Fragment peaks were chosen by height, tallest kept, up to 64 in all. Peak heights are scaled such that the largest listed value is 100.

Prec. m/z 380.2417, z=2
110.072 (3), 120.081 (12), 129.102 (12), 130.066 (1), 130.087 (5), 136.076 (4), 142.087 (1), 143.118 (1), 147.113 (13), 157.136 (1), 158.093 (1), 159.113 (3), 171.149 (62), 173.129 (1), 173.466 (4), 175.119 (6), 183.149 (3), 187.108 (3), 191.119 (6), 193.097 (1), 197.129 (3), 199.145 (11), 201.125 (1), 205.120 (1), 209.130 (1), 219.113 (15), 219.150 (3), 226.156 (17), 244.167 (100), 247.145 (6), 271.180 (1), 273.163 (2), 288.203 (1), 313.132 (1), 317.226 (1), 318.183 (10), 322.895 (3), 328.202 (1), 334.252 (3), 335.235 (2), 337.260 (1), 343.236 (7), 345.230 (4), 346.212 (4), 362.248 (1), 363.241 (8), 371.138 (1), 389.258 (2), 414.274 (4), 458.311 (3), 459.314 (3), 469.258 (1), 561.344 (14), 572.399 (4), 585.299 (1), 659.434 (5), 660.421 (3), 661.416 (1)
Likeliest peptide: VVFAVPK
Confidence: almost certain
Other candidates: none
Modified residues: none; Chemical formula: C38H62N8O8; Calculated monoisotopic mass: 758.4691 Da; Precursor mass error: -0.3 ppm; Bond coverage: 6 of 6; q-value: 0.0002; Observed mass: 758.469 Da
Peak identities: [(147.113, "y1"), (244.167, "y2"), (343.236, "y3"), (414.274, "y4"), (561.344, "y5"), (660.421, "y6"), (199.145, "b2"), (346.212, "b3"), (129.102, "y1-H2O"), (130.087, "y1-NH3"), (226.156, "y2-H2O"), (328.202, "b3-H2O"), (171.149, "a2"), (191.119, "int(FA-CO)"), (197.129, "int(VP)"), (219.113, "int(FA)"), (219.150, "int(VF-CO)"), (247.145, "int(VF)"), (318.183, "int(VFA)"), (120.081, "imm F")]

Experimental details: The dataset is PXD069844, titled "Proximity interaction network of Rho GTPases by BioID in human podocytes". Species of origin: Homo sapiens. Experimental condition: material: immortalized podocytes, streptavidin pulldown; treatment: BioID bait Rac1; genotype: wild type. Proteolytic enzyme: trypsin. For these measurements the instrument was Orbitrap Fusion.